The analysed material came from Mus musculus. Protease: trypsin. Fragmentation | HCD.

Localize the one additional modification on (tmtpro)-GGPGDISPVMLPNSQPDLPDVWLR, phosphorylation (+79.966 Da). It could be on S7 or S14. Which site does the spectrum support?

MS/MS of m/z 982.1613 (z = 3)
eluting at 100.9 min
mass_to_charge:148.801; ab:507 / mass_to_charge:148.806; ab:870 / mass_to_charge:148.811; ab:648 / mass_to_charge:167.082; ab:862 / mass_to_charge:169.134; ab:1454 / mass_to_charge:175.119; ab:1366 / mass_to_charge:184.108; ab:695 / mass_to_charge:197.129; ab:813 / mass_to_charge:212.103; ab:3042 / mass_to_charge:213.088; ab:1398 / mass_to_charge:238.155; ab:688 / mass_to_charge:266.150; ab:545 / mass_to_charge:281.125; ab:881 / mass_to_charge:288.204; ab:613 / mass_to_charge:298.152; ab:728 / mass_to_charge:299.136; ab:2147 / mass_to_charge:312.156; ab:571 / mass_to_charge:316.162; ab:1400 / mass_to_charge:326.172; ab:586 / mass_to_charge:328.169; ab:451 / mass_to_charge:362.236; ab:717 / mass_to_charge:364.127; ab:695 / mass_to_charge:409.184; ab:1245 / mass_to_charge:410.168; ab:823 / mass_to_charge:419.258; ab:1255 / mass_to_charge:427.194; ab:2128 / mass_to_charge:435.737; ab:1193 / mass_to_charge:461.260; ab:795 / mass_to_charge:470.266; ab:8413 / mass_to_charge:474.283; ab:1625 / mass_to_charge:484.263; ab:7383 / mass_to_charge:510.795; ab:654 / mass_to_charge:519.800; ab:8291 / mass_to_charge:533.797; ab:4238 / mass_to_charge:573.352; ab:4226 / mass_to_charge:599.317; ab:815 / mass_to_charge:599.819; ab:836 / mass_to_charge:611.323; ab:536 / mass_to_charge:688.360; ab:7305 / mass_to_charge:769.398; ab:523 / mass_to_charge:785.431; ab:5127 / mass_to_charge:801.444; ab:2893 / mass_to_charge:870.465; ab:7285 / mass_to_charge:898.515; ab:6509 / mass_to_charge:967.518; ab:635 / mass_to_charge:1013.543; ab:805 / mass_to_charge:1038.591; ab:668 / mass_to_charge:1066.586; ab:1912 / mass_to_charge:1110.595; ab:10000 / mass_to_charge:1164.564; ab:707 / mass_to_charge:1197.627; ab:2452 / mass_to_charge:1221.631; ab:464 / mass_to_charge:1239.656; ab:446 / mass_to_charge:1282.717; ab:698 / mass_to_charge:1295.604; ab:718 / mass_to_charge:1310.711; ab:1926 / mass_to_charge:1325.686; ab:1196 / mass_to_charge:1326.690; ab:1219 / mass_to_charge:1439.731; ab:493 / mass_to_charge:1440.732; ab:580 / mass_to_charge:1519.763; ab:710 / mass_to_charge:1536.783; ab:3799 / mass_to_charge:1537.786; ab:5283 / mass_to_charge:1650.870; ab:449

Take b10 at 1295.604, y11 at 1325.686 and y13 at 1536.783: this evidence fits S7 and not S14. The modification resides on S7; written in full, (tmtpro)-GGPGDIS(ph)PVMLPNSQPDLPDVWLR.

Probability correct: 99%
Fragment matches:
- 169.134: internal PV-CO
- 175.119: y1
- 184.108: internal PN-CO
- 197.129: internal PV
- 212.103: internal PN
- 213.088: internal PD
- 281.125: internal PNS-H2O
- 288.204: y2
- 299.136: internal PNS
- 312.156: internal PDV
- 326.172: internal PDL
- 328.169: internal PVM
- 362.236: b1
- 364.127: internal S(ph)PV
- 419.258: b2
- 427.194: internal PNSQ
- 474.283: y3
- 573.352: y4
- 611.323: y10-NH3^2
- 688.360: b5
- 785.431: y6
- 801.444: b6
- 870.465: b7-H3PO4
- 898.515: y7
- 967.518: b8-H3PO4
- 1013.543: y8
- 1066.586: b9-H3PO4
- 1110.595: y9
- 1164.564: b9
- 1197.627: b10-H3PO4
- 1221.631: y10-NH3
- 1295.604: b10
- 1310.711: b11-H3PO4
- 1325.686: y11
- 1326.690: y11+i
- 1439.731: y12
- 1440.732: y12+i
- 1519.763: y13-NH3
- 1536.783: y13
- 1537.786: y13+i